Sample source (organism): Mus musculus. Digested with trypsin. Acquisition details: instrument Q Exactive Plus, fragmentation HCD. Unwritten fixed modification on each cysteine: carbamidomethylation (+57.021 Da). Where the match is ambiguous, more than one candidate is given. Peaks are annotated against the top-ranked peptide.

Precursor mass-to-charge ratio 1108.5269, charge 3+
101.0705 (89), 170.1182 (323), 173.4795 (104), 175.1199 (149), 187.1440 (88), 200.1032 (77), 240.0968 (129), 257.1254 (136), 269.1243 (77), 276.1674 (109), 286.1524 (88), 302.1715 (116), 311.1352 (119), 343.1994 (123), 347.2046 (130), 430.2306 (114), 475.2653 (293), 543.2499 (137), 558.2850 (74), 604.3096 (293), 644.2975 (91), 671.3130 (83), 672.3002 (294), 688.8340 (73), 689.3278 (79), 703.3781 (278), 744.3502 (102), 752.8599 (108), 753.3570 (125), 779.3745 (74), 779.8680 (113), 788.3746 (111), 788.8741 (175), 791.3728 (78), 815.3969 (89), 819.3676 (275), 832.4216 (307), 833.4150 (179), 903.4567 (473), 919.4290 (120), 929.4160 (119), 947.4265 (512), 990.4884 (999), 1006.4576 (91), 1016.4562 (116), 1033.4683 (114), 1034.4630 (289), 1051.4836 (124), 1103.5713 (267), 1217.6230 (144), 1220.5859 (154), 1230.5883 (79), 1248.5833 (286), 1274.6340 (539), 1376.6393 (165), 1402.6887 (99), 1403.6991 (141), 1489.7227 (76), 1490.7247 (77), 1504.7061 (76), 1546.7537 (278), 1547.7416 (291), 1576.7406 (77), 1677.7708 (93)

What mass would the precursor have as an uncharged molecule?
3322.559 Da; that is (m/z − 1.00728) times 3.

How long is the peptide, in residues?
29 residues long.

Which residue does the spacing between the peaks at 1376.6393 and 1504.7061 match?
gap=128.0668; residue=glutamine (Q); residue mass=128.0586

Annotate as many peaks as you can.
175.1199 = y1 +R | 276.1674 = y2 +T | 347.2046 = y3 +A | 475.2653 = y4 +Q | 604.3096 = y5 +E | 703.3781 = y6 +V | 832.4216 = y7 +E | 903.4567 = y8 +A | 990.4884 = y9 +S | 1103.5713 = y10 +L | 1217.6230 = y11 +N | 1274.6340 = y12 +G | 1402.6887 = y13 +Q | 1489.7227 = y14 +S | 1546.7537 = y15 +G | 1677.7708 = y16 +M | 286.1524 = b2 +ER | 543.2499 = b4 +EQ | 672.3002 = b5 +E | 819.3676 = b6 +F | 947.4265 = b7 +Q | 1034.4630 = b8 +S | 1248.5833 = b9 +K[hydroxyisobutyryl] | 1376.6393 = b10 +Q | 688.8340 = b10++ | 1504.7061 = b11 +Q | 752.8599 = b11++ | 788.3746 = b12++ +A | 815.3969 = y7-NH3 | 269.1243 = b2-NH3 | 929.4160 = b7-H2O | 1016.4562 = b8-H2O | 1230.5883 = b9-H2O | 744.3502 = b11-NH3++ | 779.3745 = b12-H2O++ | 779.8680 = b12-NH3++ | 791.3728 = a6 | 919.4290 = a7 | 1006.4576 = a8 | 200.1032 = internal-QA | 257.1254 = internal-QQ | 302.1715 = internal-SK[hydroxyisobutyryl] | 343.1994 = internal-K[hydroxyisobutyryl]Q | 430.2306 = internal-QSK[hydroxyisobutyryl] | 101.0705 = immonium Q | 753.3570 = b11++ isotope | 788.8741 = b12++ isotope | 1403.6991 = y13 isotope | 1490.7247 = y14 isotope

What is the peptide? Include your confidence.
EREQEFQSK[hydroxyisobutyryl]QQAAMGSQGNLSAEVEQATR
Confidence in the match: very likely

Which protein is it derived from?
V-type proton ATPase subunit G 2 (Atp6v1g2, Q9WTT4), residues 50 to 78.

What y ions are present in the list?
y1, y2, y3, y4, y5, y6, y7, y8, y9, y10, y11, y12, y13, y14, y15 and y16.